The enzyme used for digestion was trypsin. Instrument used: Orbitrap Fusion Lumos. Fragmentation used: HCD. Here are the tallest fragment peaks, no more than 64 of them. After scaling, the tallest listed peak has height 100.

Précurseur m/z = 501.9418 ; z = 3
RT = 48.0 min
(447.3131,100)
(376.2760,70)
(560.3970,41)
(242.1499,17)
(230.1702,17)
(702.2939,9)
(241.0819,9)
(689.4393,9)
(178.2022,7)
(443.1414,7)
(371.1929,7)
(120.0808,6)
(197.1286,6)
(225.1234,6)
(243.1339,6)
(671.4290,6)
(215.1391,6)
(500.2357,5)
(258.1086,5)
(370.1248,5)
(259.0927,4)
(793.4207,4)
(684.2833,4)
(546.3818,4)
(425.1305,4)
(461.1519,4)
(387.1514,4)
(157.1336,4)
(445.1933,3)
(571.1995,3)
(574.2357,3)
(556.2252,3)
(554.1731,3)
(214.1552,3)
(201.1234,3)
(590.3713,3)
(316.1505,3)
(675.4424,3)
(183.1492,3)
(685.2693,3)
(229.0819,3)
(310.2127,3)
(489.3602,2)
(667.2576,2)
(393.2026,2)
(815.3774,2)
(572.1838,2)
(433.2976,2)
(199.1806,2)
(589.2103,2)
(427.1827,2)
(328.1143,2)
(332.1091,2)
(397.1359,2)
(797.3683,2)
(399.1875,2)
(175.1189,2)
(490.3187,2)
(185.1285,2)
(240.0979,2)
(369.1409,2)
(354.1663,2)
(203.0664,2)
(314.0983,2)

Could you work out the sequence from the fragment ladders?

The neutral mass is 1502.804 Da for the 3+ precursor at m/z 501.9418.

We read the y series from the C-terminus, starting from water plus a proton (19.018):
y1 376.2760: +357.2582 = K(+229.16)
y2 447.3131: +71.0371 = A
y3 560.3970: +113.0839 = L/I
y4 689.4393: +129.0423 = E
Interval from the last y ion to the full peptide (MH+): 814.37 = a gap that this step does not resolve

b ladder as read from the N-terminus, with a proton (1.007) as the base:
b2 242.1499: +241.1426 = a gap (could be L/I + Q, in either order)
b3 371.1929: +129.0430 = E
b4 500.2357: +129.0428 = E
b6 702.2939: +202.0582 = a gap (could be A + M, or D + S, in either order)
b7 815.3774: +113.0835 = L/I

Together the steps give [gap 241.1426]EE[gap 202.0582]LELAK[TMT6plex], with each open stretch written as its mass. Mass does not tell L from I, so L stands for either.

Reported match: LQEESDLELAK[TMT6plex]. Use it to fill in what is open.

- LQ: calculated 241.143, observed 241.1426
- SD: calculated 202.059, observed 202.0582
Whole peptide: calculated 1502.803 Da, measured 1502.804.

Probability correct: 99%
Ion assignments:
| m/z | ion |
|---|---|
| 157.1336 | int(LA-28) |
| 185.1285 | int(LA) |
| 203.0664 | int(SD) |
| 214.1552 | a2 |
| 215.1391 | int(LE-28) |
| 225.1234 | b2-17 |
| 230.1702 | cleaved tag |
| 240.0979 | int(QE-18) |
| 241.0819 | int(EE-18) |
| 242.1499 | b2 |
| 243.1339 | int(LE) |
| 258.1086 | int(QE) |
| 259.0927 | int(EE) |
| 314.0983 | int(ESD-18) |
| 316.1505 | int(SDL) |
| 332.1091 | int(ESD) |
| 354.1663 | b3-17 |
| 369.1409 | int(QEE-18) |
| 371.1929 | b3 |
| 376.2760 | y1 |
| 387.1514 | int(QEE) |
| 445.1933 | int(ESDL) |
| 447.3131 | y2 |
| 461.1519 | int(EESD) |
| 500.2357 | b4 |
| 560.3970 | y3 |
| 671.4290 | y4-18 |
| 684.2833 | b6-18 |
| 685.2693 | b6-17 |
| 689.4393 | y4 |
| 702.2939 | b6 |
| 797.3683 | b7-18 |
| 815.3774 | b7 |